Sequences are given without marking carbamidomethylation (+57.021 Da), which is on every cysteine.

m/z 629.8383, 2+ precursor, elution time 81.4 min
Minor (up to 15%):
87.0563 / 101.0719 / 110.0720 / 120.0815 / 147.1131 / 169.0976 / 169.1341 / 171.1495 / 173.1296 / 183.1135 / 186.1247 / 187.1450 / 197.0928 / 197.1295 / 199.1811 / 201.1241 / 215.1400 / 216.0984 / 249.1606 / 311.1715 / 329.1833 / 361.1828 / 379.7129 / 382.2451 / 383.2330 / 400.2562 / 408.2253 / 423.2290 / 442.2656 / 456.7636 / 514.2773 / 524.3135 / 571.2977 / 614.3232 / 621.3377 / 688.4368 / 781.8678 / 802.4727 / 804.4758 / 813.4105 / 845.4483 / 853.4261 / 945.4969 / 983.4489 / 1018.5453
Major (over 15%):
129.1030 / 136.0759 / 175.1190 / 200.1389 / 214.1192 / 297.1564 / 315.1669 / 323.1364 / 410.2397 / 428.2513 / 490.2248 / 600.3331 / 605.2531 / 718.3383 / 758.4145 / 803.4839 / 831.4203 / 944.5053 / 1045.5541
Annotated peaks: y1 = 175.1190, y3 = 361.1828, y4 = 490.2248, y5 = 605.2531, y6 = 718.3383, y7 = 831.4203, y8 = 944.5053, y9 = 1045.5541, b2 = 214.1192, b3 = 315.1669, b4 = 428.2513, y7-H2O = 813.4105, y9-H2O 2+ = 514.2773, y10-H2O 2+ = 571.2977, b2-NH3 = 197.0928, b3-H2O = 297.1564, b4-H2O = 410.2397, b5-NH3 = 524.3135, a2 = 186.1247, a4 = 400.2562, internal TL-CO = 187.1450, internal TL-H2O = 197.1295, internal TL = 215.1400, internal NT = 216.0984, internal NTL-H2O = 311.1715, internal NTL = 329.1833, internal NTLI = 442.2656, imm. N = 87.0563
First choice: VNTLILDEADR
Conf.: 0.99
Competing matches: none found
PTMs: none
Chemical formula: C53H91N15O20
Share of listed intensity explained: 62%
Backbone bonds with an ion: 8 of 10
Species: Saccharomyces cerevisiae
Precursor neutral mass: 1257.662 Da
Order taken from the database: V1-N2, A9-D10

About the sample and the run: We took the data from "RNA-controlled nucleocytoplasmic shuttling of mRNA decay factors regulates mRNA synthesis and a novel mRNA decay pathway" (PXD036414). The biological source of the sample is Saccharomyces cerevisiae. Proteolysis was carried out with trypsin. The fragmentation method was HCD, and the measurements were made on Q Exactive.